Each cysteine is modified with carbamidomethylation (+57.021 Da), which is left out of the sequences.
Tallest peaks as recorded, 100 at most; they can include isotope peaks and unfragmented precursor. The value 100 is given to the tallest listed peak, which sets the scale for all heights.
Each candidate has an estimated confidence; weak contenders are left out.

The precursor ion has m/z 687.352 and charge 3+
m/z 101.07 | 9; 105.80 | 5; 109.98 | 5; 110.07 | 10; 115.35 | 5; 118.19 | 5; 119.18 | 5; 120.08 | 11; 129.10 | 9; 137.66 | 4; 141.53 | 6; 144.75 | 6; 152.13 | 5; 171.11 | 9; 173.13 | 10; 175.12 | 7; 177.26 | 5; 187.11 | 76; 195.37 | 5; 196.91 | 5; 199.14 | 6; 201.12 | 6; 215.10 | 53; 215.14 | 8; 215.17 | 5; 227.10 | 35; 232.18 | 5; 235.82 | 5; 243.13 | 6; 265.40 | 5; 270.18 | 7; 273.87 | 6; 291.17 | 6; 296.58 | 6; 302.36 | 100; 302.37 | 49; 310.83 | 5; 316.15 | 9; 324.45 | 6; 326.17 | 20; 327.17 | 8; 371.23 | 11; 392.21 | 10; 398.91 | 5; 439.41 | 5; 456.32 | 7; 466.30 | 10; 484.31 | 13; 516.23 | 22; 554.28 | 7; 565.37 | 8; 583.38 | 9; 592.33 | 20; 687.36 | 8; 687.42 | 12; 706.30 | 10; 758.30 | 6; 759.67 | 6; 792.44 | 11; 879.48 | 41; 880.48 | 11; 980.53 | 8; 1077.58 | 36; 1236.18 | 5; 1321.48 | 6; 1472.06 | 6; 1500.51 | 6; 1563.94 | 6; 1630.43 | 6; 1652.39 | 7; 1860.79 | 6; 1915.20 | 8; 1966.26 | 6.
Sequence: DVTPEVVENPTSTVSLTGSK
ID confidence: highly likely
Runners-up: none found
PTMs: none
Theoretical neutral mass: 2059.0321 Da
Bonds covered: 9 of 19
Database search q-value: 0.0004
Observed mass: 2059.034 Da
Labelled peaks: 129.10 y1-H2O, 187.11 a2, 215.10 b2, 291.17 y3, 316.15 b3, 326.17 int. PEV, 327.17 int. PEV M+1, 392.21 y4, 554.28 int. PEVVE, 592.33 y6, 792.44 y8, 879.48 y9, 880.48 y9 M+1, 980.53 y10, 1077.58 y11

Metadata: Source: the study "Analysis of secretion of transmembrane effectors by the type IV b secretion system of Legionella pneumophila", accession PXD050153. Organism of origin: Legionella pneumophila. The sample was digested using trypsin. Instrument: Q Exactive (fragmentation by HCD).